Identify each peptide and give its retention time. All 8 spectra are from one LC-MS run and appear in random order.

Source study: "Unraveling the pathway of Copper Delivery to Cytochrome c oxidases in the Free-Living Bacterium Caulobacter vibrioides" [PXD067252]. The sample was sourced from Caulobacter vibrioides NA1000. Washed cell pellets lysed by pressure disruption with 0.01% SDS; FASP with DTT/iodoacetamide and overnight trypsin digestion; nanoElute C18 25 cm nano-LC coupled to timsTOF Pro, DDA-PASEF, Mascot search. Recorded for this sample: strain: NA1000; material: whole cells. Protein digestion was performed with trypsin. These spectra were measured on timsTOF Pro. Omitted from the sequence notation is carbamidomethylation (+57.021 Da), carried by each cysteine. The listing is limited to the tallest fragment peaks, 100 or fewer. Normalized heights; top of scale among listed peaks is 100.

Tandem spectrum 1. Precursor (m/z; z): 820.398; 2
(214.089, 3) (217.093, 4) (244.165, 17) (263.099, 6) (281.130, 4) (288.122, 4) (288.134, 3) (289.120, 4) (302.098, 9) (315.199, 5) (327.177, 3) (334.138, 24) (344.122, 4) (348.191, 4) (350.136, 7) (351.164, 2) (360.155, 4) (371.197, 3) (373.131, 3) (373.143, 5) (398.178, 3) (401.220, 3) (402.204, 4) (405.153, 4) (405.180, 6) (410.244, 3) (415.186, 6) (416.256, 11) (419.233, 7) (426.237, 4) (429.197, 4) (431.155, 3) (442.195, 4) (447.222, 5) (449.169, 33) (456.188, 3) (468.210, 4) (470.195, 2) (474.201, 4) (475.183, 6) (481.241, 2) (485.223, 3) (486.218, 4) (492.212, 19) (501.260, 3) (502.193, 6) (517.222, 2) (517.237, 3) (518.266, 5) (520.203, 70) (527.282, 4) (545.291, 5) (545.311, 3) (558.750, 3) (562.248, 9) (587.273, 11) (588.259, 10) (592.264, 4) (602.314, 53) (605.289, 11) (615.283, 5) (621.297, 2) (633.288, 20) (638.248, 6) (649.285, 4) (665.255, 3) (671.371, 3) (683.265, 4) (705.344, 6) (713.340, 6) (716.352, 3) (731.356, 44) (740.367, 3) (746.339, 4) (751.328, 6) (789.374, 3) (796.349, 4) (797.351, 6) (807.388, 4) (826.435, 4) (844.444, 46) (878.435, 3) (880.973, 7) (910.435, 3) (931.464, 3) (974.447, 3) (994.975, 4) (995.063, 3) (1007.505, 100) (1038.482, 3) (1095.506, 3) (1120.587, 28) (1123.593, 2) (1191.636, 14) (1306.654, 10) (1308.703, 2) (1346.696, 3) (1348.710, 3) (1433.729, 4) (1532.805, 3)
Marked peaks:
- 244.165: y(2)
- 288.122: internal GET
- 315.199: y(3)
- 334.138: b(3)
- 348.191: internal ALY
- 405.180: internal AFDA
- 416.256: y(4)
- 429.197: internal LEGE
- 431.155: b(4)-18
- 447.222: internal FDAL
- 449.169: b(4)
- 492.212: a(5)
- 502.193: b(5)-18
- 520.203: b(5)
- 527.282: y(5)-18
- 545.291: y(5)
- 602.314: y(6)
- 605.289: a(6)
- 615.283: b(6)-18
- 633.288: b(6)
- 713.340: y(7)-18
- 731.356: y(7)
- 796.349: b(7)
- 826.435: y(8)-18
- 844.444: y(8)
- 1007.505: y(9)
- 1038.482: b(9)
- 1095.506: b(10)
- 1120.587: y(10)
- 1191.636: y(11)
- 1306.654: y(12)
Plausible peptides:
* DAFDALYLEGETAPK (secure, 99%)
RT (min): 40.1

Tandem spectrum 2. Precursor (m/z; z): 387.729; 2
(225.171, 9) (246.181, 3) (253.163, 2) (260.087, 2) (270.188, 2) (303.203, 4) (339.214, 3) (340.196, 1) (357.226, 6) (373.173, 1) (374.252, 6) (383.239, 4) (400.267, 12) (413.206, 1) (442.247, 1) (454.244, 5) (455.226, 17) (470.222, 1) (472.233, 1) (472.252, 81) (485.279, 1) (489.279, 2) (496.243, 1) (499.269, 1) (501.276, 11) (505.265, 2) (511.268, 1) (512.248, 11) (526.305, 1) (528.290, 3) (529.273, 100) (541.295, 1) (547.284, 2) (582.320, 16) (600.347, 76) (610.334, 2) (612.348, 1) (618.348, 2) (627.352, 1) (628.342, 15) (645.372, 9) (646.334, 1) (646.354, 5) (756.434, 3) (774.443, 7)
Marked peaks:
- 246.181: y(2)
- 253.163: b(2)-17
- 260.087: internal SDG
- 270.188: b(2)
- 303.203: y(3)
- 339.214: b(3)-18
- 340.196: b(3)-17
- 357.226: b(3)
- 373.173: internal ISDG
- 454.244: b(4)-18
- 455.226: b(4)-17
- 472.252: b(4)
- 501.276: a(5)
- 505.265: y(5)
- 511.268: b(5)-18
- 512.248: b(5)-17
- 529.273: b(5)
- 600.347: a(6)
- 610.334: b(6)-18
- 618.348: y(6)
- 628.342: b(6)
- 774.443: precursor
Plausible peptides:
* RISDGVK (secure, 99%)
RT (min): 11.4

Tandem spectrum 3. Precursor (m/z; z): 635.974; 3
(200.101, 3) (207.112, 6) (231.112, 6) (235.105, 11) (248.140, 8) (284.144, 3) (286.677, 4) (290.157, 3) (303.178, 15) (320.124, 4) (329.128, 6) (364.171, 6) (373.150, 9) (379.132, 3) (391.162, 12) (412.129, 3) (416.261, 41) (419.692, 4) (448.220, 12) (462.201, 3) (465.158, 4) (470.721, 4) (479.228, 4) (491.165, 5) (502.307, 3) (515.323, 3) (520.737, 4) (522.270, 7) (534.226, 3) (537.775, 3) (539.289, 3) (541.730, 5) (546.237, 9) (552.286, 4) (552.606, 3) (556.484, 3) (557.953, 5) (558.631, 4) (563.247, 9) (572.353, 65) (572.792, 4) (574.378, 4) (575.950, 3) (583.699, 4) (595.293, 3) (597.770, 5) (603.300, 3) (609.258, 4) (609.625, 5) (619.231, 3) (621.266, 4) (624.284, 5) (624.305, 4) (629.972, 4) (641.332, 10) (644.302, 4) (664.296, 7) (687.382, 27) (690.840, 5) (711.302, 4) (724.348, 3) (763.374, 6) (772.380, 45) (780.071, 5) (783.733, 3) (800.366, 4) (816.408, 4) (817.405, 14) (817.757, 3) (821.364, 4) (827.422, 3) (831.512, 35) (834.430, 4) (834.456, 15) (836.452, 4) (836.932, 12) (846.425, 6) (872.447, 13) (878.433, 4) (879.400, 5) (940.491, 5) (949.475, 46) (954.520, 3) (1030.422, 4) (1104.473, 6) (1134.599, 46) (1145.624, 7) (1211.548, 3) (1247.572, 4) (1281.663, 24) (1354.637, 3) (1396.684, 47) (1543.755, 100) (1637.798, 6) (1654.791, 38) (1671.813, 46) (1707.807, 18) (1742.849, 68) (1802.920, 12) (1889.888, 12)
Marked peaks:
- 207.112: a(2)
- 235.105: b(2)
- 286.677: y(5)^2
- 303.178: y(2)
- 320.124: internal DFG
- 391.162: internal QFD
- 416.261: y(3)
- 448.220: internal DFGK
- 462.201: internal AQFD
- 479.228: b(8)^2
- 515.323: y(4)
- 539.289: y(9)^2
- 572.353: y(5)
- 629.972: precursor-18^3
- 641.332: y(11)^2
- 687.382: y(6)
- 763.374: y(13)-18^2
- 772.380: y(13)^2
- 834.456: y(7)
- 949.475: y(8)
- 1134.599: y(10)
- 1281.663: y(11)
- 1396.684: y(12)
- 1543.755: y(13)
- 1654.791: y(14)-17
- 1671.813: y(14)
- 1742.849: y(15)
Plausible peptides:
* YAQFDFGKDFDGVIQR (secure, 99%)
RT (min): 39.2

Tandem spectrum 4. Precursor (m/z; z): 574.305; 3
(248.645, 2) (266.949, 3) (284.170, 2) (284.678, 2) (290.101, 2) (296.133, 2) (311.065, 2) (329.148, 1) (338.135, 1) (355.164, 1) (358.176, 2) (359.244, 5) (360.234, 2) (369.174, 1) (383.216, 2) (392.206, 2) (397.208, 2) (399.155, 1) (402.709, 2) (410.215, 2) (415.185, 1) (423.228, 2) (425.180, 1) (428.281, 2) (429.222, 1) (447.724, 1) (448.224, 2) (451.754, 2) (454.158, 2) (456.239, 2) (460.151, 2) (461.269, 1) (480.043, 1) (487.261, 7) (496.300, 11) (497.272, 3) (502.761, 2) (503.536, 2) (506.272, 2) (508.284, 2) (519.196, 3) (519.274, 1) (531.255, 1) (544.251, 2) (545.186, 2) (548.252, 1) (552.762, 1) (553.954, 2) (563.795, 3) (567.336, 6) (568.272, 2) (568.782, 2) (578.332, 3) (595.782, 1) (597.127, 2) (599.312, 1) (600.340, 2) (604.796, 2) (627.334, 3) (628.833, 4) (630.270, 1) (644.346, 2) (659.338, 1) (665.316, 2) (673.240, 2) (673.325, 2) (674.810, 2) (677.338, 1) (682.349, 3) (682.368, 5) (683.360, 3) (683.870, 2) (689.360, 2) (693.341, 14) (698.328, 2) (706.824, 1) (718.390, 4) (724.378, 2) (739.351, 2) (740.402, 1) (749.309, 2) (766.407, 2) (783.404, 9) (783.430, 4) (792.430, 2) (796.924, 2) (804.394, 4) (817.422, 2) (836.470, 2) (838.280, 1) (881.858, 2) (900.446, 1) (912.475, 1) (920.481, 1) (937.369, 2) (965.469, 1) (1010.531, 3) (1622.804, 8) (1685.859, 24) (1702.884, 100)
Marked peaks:
- 284.170: y(5)^2
- 338.135: b(3)-17
- 355.164: b(3)
- 359.244: y(3)
- 392.206: y(7)^2
- 397.208: b(7)-17^2
- 447.724: y(8)-17^2
- 456.239: y(8)^2
- 496.300: y(4)
- 567.336: y(5)
- 568.782: b(10)-18^2
- 578.332: b(5)-18
- 604.796: b(11)-17^2
- 627.334: y(11)^2
- 673.325: b(12)-17^2
- 682.368: y(6)
- 683.870: y(12)^2
- 783.404: y(7)
- 792.430: b(7)-18
- 796.924: y(14)^2
- 920.481: b(8)-18
- 1010.531: y(9)
Plausible peptides:
* QPELKDVQTDAHLAR (secure, 99%)
RT (min): 24.9

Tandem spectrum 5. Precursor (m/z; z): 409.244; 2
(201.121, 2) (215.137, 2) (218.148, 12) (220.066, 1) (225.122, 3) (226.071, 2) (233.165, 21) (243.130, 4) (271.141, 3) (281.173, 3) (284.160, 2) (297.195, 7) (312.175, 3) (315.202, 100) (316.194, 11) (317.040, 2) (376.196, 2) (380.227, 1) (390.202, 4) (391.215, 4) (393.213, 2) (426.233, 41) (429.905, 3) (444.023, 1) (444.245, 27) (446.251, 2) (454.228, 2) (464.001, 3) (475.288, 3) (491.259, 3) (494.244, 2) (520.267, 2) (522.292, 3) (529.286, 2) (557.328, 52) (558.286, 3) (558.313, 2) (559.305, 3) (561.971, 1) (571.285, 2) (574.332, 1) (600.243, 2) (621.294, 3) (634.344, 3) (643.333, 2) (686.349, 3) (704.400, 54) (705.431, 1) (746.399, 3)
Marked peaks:
- 201.121: y(2)-17
- 218.148: y(2)
- 233.165: a(2)
- 315.202: y(3)
- 390.202: internal FLE
- 426.233: y(4)-18
- 444.245: y(4)
- 557.328: y(5)
- 704.400: y(6)
Plausible peptides:
* LFLEPAK (secure, 99%)
RT (min): 31.5

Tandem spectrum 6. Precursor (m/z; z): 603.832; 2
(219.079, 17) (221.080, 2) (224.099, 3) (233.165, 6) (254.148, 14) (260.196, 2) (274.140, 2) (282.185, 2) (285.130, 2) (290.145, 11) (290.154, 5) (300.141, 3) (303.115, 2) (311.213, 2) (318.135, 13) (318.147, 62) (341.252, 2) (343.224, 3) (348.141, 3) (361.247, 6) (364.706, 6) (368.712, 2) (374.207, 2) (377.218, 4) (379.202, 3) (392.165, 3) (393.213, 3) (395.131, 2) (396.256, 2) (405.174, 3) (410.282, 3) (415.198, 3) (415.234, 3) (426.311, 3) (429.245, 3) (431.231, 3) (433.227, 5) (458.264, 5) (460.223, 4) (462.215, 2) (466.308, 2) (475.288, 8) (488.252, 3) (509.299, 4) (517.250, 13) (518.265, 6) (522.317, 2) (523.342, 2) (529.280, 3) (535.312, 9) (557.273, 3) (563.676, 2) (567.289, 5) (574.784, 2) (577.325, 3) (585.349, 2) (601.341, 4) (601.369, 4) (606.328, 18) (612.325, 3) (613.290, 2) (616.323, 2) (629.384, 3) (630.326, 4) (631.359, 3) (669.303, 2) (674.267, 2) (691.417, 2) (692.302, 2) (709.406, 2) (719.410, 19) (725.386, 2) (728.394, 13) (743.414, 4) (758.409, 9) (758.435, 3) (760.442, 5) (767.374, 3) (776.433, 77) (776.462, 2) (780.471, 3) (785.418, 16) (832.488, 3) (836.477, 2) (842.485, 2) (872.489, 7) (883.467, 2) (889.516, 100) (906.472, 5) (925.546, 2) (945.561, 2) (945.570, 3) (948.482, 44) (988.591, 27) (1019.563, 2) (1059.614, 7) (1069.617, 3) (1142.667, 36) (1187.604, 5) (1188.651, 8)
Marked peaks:
- 219.079: b(2)
- 254.148: b(3)-64
- 260.196: y(2)
- 290.154: a(3)
- 300.141: b(3)-18
- 318.147: b(3)
- 361.247: y(3)
- 415.234: internal LGLM
- 431.231: b(4)
- 458.264: y(4)-17
- 460.223: internal LMNT
- 475.288: y(4)
- 488.252: b(5)
- 601.341: b(6)
- 606.328: y(5)
- 719.410: y(6)
- 776.433: y(7)
- 872.489: y(8)-17
- 883.467: b(9)-64
- 889.516: y(8)
- 988.591: y(9)
- 1059.614: y(10)
Plausible peptides:
* M(+15.99)AVLGLMNTLK (secure, 99%)
Probable co-eluting peptide: FIYGPLLDDR, 2+, precursor 604.82. Ions: y(2) 290.145, y(3) 405.174, y(6) 728.394, y(7) 785.418, y(8) 948.482
RT (min): 39.3

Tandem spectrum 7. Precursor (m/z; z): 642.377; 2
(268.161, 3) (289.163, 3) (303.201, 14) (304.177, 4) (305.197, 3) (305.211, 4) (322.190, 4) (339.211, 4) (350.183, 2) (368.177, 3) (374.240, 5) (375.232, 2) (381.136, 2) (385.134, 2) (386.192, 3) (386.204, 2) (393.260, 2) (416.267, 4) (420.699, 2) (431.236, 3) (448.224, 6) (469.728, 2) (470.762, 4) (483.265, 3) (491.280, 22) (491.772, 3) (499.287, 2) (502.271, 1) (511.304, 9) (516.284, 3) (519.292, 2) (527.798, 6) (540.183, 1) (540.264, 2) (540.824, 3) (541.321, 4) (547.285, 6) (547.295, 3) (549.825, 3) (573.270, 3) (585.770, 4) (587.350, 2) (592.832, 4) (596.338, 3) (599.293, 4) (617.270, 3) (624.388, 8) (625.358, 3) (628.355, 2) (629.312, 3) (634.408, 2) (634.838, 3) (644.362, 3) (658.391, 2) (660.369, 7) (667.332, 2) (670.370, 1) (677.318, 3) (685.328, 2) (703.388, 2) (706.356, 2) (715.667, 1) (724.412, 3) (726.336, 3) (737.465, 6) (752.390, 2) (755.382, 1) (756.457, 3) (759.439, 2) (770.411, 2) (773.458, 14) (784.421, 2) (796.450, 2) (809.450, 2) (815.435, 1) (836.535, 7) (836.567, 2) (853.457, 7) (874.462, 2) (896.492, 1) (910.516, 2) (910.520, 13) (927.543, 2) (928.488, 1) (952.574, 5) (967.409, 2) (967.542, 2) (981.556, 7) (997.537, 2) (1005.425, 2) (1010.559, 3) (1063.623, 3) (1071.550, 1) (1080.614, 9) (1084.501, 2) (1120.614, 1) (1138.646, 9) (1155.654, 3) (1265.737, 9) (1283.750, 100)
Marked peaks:
- 303.201: y(3)
- 304.177: y(6)-17^2
- 305.197: a(3)
- 322.190: internal IHA
- 374.240: y(4)
- 448.224: b(4)
- 491.280: b(9)^2
- 511.304: y(5)
- 519.292: a(5)
- 540.824: b(10)^2
- 541.321: b(10)^2 M+1
- 547.285: b(5)
- 549.825: y(10)^2
- 624.388: y(6)
- 660.369: b(6)
- 737.465: y(7)
- 773.458: b(7)
- 836.535: y(8)
- 910.516: b(8)
- 981.556: b(9)
- 1080.614: b(10)
- 1120.614: b(11)-17
- 1138.646: y(11)-17
- 1155.654: y(11)
- 1283.750: precursor
Plausible peptides:
* KGFDVLIHAVGK (secure, 99%)
RT (min): 34.4

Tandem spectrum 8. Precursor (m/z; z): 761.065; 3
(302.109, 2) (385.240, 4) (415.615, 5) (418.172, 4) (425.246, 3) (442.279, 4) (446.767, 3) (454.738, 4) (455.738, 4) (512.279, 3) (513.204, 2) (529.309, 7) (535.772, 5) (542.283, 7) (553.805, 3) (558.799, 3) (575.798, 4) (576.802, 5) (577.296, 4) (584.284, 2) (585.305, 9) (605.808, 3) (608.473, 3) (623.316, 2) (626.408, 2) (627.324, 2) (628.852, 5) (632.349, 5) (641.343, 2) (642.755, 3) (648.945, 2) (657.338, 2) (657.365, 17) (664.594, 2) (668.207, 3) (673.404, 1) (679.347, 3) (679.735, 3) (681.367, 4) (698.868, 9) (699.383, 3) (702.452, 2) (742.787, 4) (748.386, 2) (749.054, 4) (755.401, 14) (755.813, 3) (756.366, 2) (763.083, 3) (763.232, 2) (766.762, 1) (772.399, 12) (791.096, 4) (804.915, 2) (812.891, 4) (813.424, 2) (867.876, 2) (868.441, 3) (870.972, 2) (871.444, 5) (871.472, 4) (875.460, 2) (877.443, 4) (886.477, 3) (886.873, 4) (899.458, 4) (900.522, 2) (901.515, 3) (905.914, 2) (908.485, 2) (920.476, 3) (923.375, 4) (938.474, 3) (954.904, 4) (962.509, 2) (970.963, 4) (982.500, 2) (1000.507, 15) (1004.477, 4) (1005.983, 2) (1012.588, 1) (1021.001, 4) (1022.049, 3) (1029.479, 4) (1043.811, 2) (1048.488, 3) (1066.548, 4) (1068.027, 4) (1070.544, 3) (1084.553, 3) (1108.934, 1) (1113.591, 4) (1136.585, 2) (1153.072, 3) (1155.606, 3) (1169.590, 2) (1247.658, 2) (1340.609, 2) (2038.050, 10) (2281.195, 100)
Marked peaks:
- 425.246: y(4)-17
- 442.279: y(4)
- 512.279: y(5)-17
- 529.309: y(5)
- 542.283: b(5)
- 575.798: b(10)-18^2
- 632.349: b(11)-18^2
- 641.343: b(11)^2
- 657.365: y(6)
- 679.347: b(6)
- 698.868: b(12)^2
- 755.401: b(13)^2
- 772.399: y(7)
- 868.441: y(8)-17
- 920.476: b(16)^2
- 982.500: y(9)-18
- 1000.507: y(9)
- 1084.553: y(19)^2
- 1113.591: y(10)
- 2281.195: precursor
Plausible peptides:
* IEGLEHFDKVIDIDQSPIGR (secure, 99%)
RT (min): 39.2